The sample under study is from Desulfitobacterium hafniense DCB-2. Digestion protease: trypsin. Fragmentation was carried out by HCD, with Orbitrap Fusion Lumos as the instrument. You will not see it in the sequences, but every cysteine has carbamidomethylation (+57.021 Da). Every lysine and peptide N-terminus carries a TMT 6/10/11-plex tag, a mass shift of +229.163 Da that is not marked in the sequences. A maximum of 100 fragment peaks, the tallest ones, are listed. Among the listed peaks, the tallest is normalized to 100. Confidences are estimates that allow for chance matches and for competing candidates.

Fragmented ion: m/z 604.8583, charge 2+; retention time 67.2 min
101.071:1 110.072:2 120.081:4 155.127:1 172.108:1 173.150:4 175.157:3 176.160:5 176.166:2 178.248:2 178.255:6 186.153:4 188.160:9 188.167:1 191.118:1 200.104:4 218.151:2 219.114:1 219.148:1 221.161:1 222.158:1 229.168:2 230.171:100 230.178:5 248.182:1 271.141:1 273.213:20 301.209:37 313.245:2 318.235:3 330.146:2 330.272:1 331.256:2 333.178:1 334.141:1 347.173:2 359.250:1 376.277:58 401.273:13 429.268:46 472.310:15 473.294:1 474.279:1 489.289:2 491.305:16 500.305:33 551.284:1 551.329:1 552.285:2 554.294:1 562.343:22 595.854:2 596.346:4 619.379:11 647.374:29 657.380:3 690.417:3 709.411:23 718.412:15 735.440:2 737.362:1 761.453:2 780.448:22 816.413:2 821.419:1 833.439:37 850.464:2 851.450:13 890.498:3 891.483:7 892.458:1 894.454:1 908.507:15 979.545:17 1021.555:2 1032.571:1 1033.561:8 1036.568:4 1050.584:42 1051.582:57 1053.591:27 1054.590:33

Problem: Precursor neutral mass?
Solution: The calculation (m/z − 1.00728) × 2 returns 1207.702 Da.

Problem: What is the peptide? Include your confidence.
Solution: AQAFADK (confident)

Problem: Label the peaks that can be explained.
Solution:
101.071 Imm-Q
120.081 Imm-F
172.108 internal QA-CO
191.118 internal AF-CO
200.104 internal QA
219.114 internal AF
230.171 intact tag
273.213 a1+
301.209 b1+
334.141 internal FAD
347.173 internal QAF
359.250 y1-NH3+
376.277 y1+
401.273 a2+
429.268 b2+
472.310 a3+
473.294 y2-H2O+
474.279 y2-NH3+
491.305 y2+
500.305 b3+
562.343 y3+
595.854 p-H2O++
596.346 p-NH3++
619.379 a4+
647.374 b4+
690.417 a5+
709.411 y4+
718.412 b5+
780.448 y5+
816.413 b6-NH3+
833.439 b6+
890.498 y6-H2O+
891.483 y6-NH3+
908.507 y6+

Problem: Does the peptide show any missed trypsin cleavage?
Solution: Zero missed sites.

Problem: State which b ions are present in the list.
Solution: b1, b2, b3, b4, b5 and b6.

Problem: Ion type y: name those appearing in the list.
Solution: y1, y2, y3, y4, y5 and y6.

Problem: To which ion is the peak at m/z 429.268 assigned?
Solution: It is b2+ at m/z 429.268: the first 2 residues (AQ), charge 1+.